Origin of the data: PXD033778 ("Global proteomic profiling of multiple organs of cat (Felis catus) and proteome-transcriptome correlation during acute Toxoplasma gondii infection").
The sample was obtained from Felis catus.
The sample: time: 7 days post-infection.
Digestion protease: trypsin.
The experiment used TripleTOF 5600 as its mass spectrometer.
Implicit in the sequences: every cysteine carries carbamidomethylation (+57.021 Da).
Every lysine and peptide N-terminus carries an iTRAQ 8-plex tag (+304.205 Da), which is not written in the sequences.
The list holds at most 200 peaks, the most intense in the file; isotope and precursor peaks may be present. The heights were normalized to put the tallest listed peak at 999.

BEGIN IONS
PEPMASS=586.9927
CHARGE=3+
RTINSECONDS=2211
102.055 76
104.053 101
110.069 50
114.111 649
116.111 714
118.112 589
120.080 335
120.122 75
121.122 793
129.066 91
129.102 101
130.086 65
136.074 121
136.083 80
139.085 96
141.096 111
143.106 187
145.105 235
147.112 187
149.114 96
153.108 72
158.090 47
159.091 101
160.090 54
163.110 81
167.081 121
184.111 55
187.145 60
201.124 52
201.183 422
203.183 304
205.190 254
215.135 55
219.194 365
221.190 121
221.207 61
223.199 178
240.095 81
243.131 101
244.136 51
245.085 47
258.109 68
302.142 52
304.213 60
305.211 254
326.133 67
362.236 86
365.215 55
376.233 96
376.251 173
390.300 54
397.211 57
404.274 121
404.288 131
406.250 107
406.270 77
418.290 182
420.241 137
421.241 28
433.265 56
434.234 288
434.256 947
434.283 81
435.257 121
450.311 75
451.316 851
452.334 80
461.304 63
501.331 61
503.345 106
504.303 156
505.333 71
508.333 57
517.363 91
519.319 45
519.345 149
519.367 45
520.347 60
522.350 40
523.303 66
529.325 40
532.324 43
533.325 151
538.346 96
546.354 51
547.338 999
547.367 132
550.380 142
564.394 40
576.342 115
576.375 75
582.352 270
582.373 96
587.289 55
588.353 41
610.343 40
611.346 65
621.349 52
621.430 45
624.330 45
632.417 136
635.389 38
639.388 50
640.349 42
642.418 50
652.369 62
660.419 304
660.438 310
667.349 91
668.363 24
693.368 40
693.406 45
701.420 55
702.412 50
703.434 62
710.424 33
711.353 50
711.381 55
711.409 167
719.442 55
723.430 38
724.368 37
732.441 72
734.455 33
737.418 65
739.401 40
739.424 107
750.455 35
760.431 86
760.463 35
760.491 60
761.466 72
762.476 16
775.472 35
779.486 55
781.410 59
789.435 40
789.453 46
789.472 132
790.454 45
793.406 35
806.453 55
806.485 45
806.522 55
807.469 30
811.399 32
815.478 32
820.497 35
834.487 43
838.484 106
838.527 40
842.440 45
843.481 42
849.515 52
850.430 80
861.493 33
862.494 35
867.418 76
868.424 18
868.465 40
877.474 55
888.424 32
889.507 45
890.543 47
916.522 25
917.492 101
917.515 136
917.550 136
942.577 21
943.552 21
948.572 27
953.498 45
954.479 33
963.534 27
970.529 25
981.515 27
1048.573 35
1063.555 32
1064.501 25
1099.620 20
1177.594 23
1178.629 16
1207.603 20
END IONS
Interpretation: EIIEQMEMK
Confidence in the match: 99%
Alternative assignments: none close
Mods: only the fixed ones | Elemental formula: C62[13C]14H131N17[15N]2O23S2 | Theoretical neutral mass: 1757.9517 Da | Protein match: Exocyst complex component 5 (EXOC5, A0ABI7Y8L7) | Residues: 535-543 | Taxon: Felis catus | Neutral mass: 1757.956 Da | Stretches of unproven order: none
Fragment matches: y1 = 451.316, y2 = 582.352, y3 = 711.409, y4 = 842.440, b1 = 434.256, b2 = 547.338, b3 = 660.419, b4 = 789.472, b5 = 917.515, b6 = 1048.573, b7 = 1177.594, y1-17 = 434.283, b2-18 = 529.325, b3-18 = 642.418, a2 = 519.345, a3 = 632.417, a4 = 761.466, Imm-E = 102.055, Imm-M = 104.053, intact tag = 305.211, tag reporter = 114.111, tag reporter = 116.111, tag reporter = 118.112, tag reporter = 120.122, tag reporter = 121.122, b1+i = 435.257, a2+i = 520.347, a4+i = 762.476